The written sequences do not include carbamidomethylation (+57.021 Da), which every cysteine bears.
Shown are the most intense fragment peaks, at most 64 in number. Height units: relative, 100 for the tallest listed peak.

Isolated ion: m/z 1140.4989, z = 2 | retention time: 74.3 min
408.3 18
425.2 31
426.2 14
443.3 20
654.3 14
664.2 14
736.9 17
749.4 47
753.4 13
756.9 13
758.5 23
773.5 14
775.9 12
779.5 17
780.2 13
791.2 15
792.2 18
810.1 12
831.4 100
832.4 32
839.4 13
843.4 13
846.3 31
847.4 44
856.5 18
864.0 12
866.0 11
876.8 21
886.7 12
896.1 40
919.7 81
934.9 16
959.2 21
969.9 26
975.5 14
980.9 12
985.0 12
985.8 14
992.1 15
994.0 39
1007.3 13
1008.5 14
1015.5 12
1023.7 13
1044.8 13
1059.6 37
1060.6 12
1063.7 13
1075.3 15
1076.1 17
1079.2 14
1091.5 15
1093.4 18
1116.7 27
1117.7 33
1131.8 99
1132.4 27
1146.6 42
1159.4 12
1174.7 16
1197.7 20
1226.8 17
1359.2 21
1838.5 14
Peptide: QQSVPAASSYDSPMPPSMEDR - 90%
Elemental formula: C94H146N26O36S2
Calculated mass: 2278.9834 Da
Explained intensity: 33%
Backbone bonds with an ion: 5 of 20
Species: Homo sapiens
Precursor neutral mass: 2278.983 Da
Assignments: {"425.2": "b4-H2O", "443.3": "b4", "831.4": "y7", "832.4": "y7 isotope", "839.4": "b9-NH3", "856.5": "b9", "919.7": "y17++", "1059.6": "y9", "1060.6": "y9 isotope", "1131.8": "p-H2O++", "1146.6": "y10"}

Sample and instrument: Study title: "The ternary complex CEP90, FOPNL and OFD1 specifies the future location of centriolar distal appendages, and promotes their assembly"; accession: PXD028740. Species sampled: Homo sapiens. The sample was digested using trypsin. Note that the data were acquired on Orbitrap Fusion with CID fragmentation. Fragments were measured at unit resolution, so match them within 0.5 m/z.